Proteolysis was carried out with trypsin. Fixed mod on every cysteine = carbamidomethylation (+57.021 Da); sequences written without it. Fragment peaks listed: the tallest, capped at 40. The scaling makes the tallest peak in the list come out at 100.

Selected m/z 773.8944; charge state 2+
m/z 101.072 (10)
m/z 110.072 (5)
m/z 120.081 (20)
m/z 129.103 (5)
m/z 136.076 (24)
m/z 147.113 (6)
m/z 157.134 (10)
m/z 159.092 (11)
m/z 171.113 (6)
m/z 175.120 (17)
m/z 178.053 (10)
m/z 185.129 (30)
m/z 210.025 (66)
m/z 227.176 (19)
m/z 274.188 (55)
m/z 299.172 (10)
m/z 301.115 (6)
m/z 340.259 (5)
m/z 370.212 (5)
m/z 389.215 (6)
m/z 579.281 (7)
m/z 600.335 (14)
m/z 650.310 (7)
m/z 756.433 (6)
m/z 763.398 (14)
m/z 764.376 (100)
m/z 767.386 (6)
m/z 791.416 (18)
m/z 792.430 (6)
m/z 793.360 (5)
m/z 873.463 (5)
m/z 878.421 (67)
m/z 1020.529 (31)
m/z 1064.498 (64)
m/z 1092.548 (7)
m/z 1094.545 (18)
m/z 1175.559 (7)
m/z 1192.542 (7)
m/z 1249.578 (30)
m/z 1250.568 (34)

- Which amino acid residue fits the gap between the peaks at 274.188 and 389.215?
  Taking the difference yields 115.027, in agreement with aspartate (D), residue mass 115.027.

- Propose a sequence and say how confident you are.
  LALGQWNPFMDVR (secure, 99%)

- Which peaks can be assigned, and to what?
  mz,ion
101.072,imm Q
120.081,imm F
157.134,a2
159.092,imm W
171.113,int LG
175.120,y1
185.129,b2
274.188,y2
299.172,int LGQ
370.212,int ALGQ
389.215,y3
764.376,y6
878.421,y7
1064.498,y8
1249.578,y10

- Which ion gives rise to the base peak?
  That's y6 at m/z 764.376, in other words the last 6 residues (PFMDVR), charge 1+.